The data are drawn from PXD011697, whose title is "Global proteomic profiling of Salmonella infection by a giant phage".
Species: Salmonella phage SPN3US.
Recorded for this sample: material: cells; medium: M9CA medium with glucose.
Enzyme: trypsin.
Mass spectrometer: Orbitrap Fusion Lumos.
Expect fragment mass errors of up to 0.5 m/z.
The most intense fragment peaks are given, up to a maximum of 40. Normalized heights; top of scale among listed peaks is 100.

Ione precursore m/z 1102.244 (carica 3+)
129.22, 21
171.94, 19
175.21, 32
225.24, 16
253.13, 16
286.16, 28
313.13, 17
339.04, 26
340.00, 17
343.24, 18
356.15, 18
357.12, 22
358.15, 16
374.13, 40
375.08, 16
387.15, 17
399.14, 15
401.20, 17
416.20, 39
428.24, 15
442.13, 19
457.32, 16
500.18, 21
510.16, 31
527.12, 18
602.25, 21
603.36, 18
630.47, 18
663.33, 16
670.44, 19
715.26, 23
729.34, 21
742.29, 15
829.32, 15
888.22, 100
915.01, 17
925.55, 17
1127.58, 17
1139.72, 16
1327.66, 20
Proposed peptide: NGSDLGVADVVFAGVEPPKLDANNPIIADLQR
ID confidence: very likely
Competing matches: none close
PTMs: none
Monoisotopic mass: 3303.7099 Da
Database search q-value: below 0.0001
Source protein: Putative virion structural protein 1 (SPN3US_0045, G5DED8)
Residues: 72-103
Protein's organism: Salmonella phage
Precursor neutral mass: 3303.710 Da
Matched peaks:
m/z 171.94: b2
m/z 175.21: y1
m/z 286.16: y2-NH3
m/z 356.15: b4-H2O
m/z 357.12: b4-NH3
m/z 374.13: b4
m/z 399.14: y3-NH3
m/z 416.20: y3
m/z 527.12: b6-NH3
m/z 602.25: y5
m/z 670.44: y12++
m/z 715.26: y6
m/z 829.32: b9
m/z 888.22: y16++ or y25+++
m/z 925.55: y8
m/z 1139.72: y21++